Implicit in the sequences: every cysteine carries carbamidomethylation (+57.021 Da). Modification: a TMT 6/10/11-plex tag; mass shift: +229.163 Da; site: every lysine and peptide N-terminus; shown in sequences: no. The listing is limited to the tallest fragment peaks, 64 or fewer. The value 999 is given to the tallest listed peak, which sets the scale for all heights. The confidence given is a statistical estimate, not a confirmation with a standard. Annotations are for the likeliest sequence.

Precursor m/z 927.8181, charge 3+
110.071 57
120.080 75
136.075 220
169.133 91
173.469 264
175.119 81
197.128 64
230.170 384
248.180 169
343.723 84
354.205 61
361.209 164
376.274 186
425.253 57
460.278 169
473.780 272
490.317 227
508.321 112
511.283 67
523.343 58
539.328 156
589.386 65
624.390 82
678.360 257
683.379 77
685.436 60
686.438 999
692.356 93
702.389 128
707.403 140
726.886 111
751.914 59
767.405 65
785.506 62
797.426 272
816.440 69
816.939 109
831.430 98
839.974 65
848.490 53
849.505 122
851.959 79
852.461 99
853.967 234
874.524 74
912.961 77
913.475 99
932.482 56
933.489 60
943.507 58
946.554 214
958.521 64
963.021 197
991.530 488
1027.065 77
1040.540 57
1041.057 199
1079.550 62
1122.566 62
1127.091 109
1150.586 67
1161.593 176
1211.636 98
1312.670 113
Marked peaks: 175.119 is y1 +R; 539.328 is y5; 702.389 is y6 +Y; 831.430 is y7 +E; 932.482 is y8 +T; 1079.550 is y9 +F; 1150.586 is y10 +A; 1161.593 is y18^2; 361.209 is b1 +M; 460.278 is b2 +V; 508.321 is b5^2 +PTK; 751.914 is b9^2; 816.440 is b10^2 +E; 851.959 is b11^2 +A; 1040.540 is b14^2 +FTE; 425.253 is y4-NH3; 120.080 is imm F; 136.075 is imm Y; 230.170 is intact tag; 816.939 is b10^2 13C; 852.461 is b11^2 13C; 933.489 is y8 13C
Top hit: MVPTKPMCVEAFTEYPPLGR (99%)
Formula: C120[13C]8H203N27[15N]2O33S3
Monoisotopic mass: 2780.4469 Da
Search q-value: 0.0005
Precursor neutral mass: 2780.432 Da

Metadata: Sample species: Thermochaetoides thermophila. Peptides were produced with trypsin as the protease. Spectra were acquired by HCD fragmentation; the instrument was Q Exactive Plus.